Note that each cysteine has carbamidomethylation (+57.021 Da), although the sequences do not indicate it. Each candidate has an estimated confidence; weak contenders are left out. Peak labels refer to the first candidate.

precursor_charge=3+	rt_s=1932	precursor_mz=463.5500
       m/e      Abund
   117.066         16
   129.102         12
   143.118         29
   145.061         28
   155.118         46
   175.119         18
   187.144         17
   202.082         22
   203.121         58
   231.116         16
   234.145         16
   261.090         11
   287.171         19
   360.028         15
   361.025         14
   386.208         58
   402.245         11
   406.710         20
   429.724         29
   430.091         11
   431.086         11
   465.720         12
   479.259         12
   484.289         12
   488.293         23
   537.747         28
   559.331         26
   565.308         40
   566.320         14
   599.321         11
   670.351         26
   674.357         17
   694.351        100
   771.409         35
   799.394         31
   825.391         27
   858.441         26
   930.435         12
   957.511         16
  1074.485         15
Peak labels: 234.145 y2 | 484.289 y4 | 670.351 y6 | 799.394 y7 | 930.435 y8 | 465.720 y8^2 | 1074.485 y10 | 537.747 y10^2 | 145.061 b2 | 202.082 b3 | 129.102 y1-18 | 117.066 a2
Top hit: SGGIGSMEADHISK
Certainty: high
Alternatives: none
Molecular formula: C56H93N17O22S | Mass error: -8.6 ppm | Source protein: Phosphoribosylformylglycinamidine synthase (PFAS, O15067) | Residues: 427-440 | Taxon: Homo sapiens

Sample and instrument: The sample derives from Homo sapiens. Fragmented by HCD.